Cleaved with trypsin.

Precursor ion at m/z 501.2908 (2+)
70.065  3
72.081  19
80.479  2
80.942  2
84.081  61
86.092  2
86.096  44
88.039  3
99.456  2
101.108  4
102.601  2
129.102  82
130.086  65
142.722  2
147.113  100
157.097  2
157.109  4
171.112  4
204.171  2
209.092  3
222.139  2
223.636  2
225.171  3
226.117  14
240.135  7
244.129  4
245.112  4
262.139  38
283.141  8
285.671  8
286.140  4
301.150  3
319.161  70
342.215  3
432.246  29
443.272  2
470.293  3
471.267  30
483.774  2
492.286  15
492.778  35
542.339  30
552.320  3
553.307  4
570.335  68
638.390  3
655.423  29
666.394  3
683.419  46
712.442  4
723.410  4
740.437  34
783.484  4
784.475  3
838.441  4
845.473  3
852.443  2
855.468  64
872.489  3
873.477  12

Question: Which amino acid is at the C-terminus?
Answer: Lysine, i.e. K.

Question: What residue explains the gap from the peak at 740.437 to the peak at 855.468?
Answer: A gap of 115.031 fits aspartate (D), residue mass 115.027.

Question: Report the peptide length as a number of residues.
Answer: 9 residues long.

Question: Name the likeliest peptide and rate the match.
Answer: RLNSVLGDK (99%)

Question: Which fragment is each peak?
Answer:
ion	m/z
y1	147.113
y1-H2O	129.102
y3	319.161
b5	570.335
y1-NH3	130.086
b8	855.468
Imm-K-NH3	84.081
b6	683.419
Imm-L/I	86.096
y2	262.139
parent-NH3²⁺	492.778
b7	740.437
b4	471.267
a5	542.339
y4	432.246
a6	655.423
Imm-V	72.081
parent-H2O²⁺	492.286
b5²⁺	285.671
y2-NH3	245.112
b5-NH3	553.307
b8-NH3	838.441
Imm-K	101.108
a7	712.442
internal LGD	286.140
y2-H2O	244.129
b7-NH3	723.410
internal LG	171.112
Imm-D	88.039
b6²⁺	342.215
b6-NH3	666.394
b5-H2O	552.320
y3-H2O	301.150
y8	845.473
a4	443.272